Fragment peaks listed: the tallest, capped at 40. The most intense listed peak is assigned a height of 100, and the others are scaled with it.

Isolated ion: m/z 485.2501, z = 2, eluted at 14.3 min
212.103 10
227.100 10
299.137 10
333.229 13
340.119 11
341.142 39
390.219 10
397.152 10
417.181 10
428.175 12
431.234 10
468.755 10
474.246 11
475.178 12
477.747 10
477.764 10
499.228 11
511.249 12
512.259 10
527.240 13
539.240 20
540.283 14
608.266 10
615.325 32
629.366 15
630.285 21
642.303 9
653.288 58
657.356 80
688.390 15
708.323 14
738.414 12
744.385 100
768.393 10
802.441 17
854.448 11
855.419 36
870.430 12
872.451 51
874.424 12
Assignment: PQSPENVAK (0.99)
Elemental formula: C41H68N12O15 | Theoretical neutral mass: 968.4927 Da | Mass error: -7.3 ppm | Matched intensity: 49% | Cleavages seen: 5 of 8 | Observed mass: 968.486 Da | Specificity: one end was not made by the enzyme | Order taken from the database: P4-E5, V7-K9
Fragment annotation:
212.103 10 ?
227.100 10 int. PE
299.137 10 ?
333.229 13 ?
340.119 11 ?
341.142 39 ?
390.219 10 ?
397.152 10 ?
417.181 10 ?
428.175 12 int. SPEN
431.234 10 ?
468.755 10 ?
474.246 11 ?
475.178 12 ?
477.747 10 ?
477.764 10 ?
499.228 11 ?
511.249 12 a5
512.259 10 ?
527.240 13 ?
539.240 20 b5
540.283 14 ?
608.266 10 ?
615.325 32 ?
629.366 15 ?
630.285 21 ?
642.303 9 ?
653.288 58 b6
657.356 80 y6
688.390 15 ?
708.323 14 ?
738.414 12 ?
744.385 100 y7
768.393 10 ?
802.441 17 ?
854.448 11 y8-H2O
855.419 36 y8-NH3
870.430 12 ?
872.451 51 y8
874.424 12 ?

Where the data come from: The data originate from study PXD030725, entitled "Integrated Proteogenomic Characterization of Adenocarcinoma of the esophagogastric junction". In terms of species, the sample is from Homo sapiens. Proteins were cut into peptides with trypsin. Instrument: autoflex.